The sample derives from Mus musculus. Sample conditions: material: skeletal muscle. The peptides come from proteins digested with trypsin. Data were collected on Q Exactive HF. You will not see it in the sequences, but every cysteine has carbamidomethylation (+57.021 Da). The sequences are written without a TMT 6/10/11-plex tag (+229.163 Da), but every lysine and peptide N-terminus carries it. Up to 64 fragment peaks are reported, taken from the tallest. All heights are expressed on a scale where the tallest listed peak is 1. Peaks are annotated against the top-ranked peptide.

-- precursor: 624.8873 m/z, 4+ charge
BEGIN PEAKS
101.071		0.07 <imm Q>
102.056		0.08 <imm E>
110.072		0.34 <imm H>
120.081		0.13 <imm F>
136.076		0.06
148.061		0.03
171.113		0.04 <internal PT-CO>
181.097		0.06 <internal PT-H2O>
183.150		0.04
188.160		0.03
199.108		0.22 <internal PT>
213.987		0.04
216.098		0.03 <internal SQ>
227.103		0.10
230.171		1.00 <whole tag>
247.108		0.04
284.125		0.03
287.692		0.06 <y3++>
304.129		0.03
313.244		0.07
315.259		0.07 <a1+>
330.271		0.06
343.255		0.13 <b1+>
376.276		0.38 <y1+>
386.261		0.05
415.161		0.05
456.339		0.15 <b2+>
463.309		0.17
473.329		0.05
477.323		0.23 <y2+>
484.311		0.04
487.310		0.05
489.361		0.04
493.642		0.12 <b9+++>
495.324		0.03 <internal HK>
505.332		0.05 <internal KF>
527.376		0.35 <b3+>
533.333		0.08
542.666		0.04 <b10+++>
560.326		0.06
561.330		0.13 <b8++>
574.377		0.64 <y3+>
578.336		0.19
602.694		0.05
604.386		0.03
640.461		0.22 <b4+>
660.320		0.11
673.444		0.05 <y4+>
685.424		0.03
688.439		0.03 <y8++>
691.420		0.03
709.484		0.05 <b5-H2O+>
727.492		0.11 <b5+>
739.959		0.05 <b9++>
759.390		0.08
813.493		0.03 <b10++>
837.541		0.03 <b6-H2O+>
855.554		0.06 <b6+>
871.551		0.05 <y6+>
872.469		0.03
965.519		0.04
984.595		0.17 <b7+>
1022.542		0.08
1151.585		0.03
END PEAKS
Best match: LLALSQEHKFPTVPTK
Reliability: 99%
Formula: C108[13C]12H197N24[15N]3O29
Monoisotopic mass: 2495.5084 Da
Error: +4.7 ppm
Explained intensity: 74%
Stretches of unproven order: P11-T12